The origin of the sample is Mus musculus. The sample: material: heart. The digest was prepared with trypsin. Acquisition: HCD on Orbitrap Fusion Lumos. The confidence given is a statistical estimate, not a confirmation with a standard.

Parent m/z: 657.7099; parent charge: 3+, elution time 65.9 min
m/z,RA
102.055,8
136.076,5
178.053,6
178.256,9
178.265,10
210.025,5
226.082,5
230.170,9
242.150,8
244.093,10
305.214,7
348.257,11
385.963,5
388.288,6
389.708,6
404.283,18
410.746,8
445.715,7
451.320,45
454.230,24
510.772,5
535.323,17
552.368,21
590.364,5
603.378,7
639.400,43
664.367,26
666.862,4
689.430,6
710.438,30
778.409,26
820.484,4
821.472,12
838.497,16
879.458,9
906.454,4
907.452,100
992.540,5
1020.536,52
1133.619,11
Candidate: [+304.2071]-VMENELIQASTK[+304.2071], 0.99
Chemical formula: C73[13C]14H149N17[15N]4O27S
Calculated monoisotopic mass: 1970.1004 Da
Precursor error: +3.8 ppm
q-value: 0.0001
Protein: T-cell activation inhibitor, mitochondrial (TCAIM, Q66JZ4)
Position in protein: 423-434
Protein's organism: Mus musculus
Order not fixed by the main ion series: none
Matched peaks: y1 at 451.320, y2 at 552.368, y3 at 639.400, y4 at 710.438, y5 at 838.497, b1 at 404.283, b2 at 535.323, b3 at 664.367, b4 at 778.409, b5 at 907.452, b6 at 1020.536, b7 at 1133.619, y5-18 at 820.484, y5-17 at 821.472, y5-18^2 at 410.746, a5 at 879.458, a6 at 992.540, EN-18 internal at 226.082, IQ internal at 242.150, EN internal at 244.093, imm. E at 102.055, intact tag at 305.214